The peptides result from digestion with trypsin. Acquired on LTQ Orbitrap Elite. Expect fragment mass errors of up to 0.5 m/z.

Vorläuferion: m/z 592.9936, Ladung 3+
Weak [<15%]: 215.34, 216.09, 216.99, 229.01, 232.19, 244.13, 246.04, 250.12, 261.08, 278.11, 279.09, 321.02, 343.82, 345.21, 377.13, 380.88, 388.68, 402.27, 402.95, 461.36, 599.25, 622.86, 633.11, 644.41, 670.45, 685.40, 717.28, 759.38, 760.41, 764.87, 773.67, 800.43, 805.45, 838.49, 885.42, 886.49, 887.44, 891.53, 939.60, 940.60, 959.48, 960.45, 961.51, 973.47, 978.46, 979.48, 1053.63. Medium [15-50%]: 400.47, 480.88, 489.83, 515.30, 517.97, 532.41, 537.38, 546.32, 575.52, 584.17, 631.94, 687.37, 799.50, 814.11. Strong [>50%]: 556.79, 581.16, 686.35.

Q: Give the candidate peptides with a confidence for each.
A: K(+4.03)VIGIEC(+57.02)SSISDYAVK(+4.03)
Posterior probability: 99%

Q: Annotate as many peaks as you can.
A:
y(2)	250.12
y(6)++	343.82
b(3)	345.21
y(7)++	400.47
b(4)	402.27
b(7)++	402.95
b(9)-H2O++	480.88
b(9)++	489.83
b(5)	515.30
b(10)-H2O++	537.38
b(10)++	546.32
y(5)	599.25
y(11)-H2O++	622.86
y(11)++	631.94
b(6)	644.41
y(6)	686.35
y(6) isotope	687.37
y(13)++	717.28
y(14)++	773.67
y(7)	799.50
y(7) isotope	800.43
b(15)++ or y(15)-H2O++	814.11
y(8)	886.49
y(8) isotope	887.44
b(8)	891.53
b(9)-H2O	960.45
y(9)	973.47
b(9)	978.46
b(9) isotope	979.48